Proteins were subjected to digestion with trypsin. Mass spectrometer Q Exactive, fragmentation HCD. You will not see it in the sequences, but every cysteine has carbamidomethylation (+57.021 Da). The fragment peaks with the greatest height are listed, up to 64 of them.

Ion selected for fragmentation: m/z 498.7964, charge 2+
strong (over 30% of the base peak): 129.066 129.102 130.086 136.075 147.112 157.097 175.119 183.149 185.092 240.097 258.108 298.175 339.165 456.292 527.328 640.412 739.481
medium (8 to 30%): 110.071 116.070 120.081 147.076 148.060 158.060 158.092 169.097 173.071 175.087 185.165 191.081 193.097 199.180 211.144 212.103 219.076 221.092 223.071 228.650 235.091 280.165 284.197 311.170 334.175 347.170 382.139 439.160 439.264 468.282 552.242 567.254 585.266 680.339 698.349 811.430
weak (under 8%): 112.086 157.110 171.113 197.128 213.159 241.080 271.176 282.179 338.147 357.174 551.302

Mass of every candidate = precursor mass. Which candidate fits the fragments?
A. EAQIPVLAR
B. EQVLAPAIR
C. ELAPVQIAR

B

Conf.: almost certain, 99%
Fragment assignments: y(4) at 456.292; y(6) at 640.412; b(2)-H2O at 240.097; y(5) at 527.328; y(7) at 739.481; b(3)-H2O at 339.165; y(1) at 175.119; b(2) at 258.108; y(4)-NH3 at 439.264; y(1)-NH3 at 158.092; y(4)²⁺ at 228.650; VLA internal at 284.197; LAP internal at 282.179; b(3) at 357.174; R-NH3 immonium at 112.086; b(2)-NH3 at 241.080; y(2)-NH3 at 271.176